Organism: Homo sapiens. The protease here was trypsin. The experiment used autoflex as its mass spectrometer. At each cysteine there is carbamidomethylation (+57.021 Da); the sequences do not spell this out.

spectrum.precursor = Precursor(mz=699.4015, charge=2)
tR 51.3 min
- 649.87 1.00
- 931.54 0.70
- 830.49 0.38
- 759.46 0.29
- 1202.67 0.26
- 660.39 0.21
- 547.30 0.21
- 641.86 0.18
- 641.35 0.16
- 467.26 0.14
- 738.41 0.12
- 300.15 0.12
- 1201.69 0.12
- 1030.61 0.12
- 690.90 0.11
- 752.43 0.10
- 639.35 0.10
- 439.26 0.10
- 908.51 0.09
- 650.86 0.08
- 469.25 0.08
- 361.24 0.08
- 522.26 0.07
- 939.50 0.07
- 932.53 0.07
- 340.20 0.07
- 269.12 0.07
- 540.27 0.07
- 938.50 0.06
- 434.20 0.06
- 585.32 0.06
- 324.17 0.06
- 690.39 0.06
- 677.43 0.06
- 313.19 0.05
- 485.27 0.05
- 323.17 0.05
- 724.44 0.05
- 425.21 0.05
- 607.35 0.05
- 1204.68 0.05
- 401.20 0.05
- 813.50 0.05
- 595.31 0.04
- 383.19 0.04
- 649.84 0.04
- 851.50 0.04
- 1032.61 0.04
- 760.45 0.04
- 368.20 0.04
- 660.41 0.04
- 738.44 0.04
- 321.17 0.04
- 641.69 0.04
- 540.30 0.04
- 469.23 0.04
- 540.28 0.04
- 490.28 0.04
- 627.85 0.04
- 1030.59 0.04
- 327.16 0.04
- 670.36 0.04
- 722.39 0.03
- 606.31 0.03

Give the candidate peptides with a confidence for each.
VPGNVTAVLGETLK, 0.99

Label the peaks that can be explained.
269.12 = internal-PGN | 300.15 = internal-LGE | 340.20 = a4 | 368.20 = b4 | 401.20 = internal-LGET | 439.26 = a5 | 467.26 = b5 | 490.28 = y4 | 540.27 = internal-PGNVTA | 547.30 = y5 | 639.35 = b7 | 641.35 = y13-NH3 2+ | 649.87 = y13 2+ | 660.39 = y6 | 690.39 = p-H2O 2+ | 690.90 = p-NH3 2+ | 738.41 = b8 | 759.46 = y7 | 830.49 = y8 | 851.50 = b9 | 908.51 = b10 | 931.54 = y9 | 1030.61 = y10 | 1201.69 = y12

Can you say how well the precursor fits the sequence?
Referenced to the computed m/z of 699.4036, the error is -3.0 ppm.

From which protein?
Polymeric immunoglobulin receptor (PIGR, P01833), residues 466 to 479.